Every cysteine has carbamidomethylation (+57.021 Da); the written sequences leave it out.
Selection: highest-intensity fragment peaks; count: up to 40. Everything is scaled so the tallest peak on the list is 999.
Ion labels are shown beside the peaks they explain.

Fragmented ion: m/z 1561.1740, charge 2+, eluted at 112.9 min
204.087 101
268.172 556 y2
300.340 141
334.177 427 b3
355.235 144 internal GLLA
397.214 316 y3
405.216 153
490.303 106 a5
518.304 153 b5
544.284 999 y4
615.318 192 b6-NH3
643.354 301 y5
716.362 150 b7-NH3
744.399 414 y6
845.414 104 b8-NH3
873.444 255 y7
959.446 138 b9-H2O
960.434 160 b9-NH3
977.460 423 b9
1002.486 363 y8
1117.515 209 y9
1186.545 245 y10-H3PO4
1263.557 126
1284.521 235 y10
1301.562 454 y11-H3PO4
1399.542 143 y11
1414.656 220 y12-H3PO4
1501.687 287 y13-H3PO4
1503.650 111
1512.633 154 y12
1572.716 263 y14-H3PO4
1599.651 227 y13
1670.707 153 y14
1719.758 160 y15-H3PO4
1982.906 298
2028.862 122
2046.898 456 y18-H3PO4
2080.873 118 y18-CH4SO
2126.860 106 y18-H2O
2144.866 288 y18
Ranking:
#1 YGLLANTEDPTEM[+15.9949]ASLDS[+79.9663]DEETVFESR[+6.0201]	confident
Modified residues: oxidation on M13, phosphorylation on S18 and a heavy SILAC label on R27
Calculated monoisotopic mass: 3120.3102 Da
Precursor mass error: +7.5 ppm
Share of listed intensity explained: 89%
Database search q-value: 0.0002
From protein: Protein FAM174C (FAM174C, Q9BVV8)
Protein positions: 103-129
Taxon: Homo sapiens
Order not shown by the fragments: Y1-L3, L4-A5, N6-D9, P10-M13, S26-R27

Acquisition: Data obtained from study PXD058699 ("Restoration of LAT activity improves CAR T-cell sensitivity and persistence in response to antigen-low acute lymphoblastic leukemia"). Sampled organism(s): Homo sapiens. Sample details: strain: Jurkat (CD22BBz CAR clone) co-incubated with NALM6; material: cells; time: 15 min co-incubation; extract: phosphopeptides (TiO2 and Fe-NTA enrichment); fraction: high pH fraction 11. Enzyme: trypsin. Instrument: Q Exactive HF-X, HCD.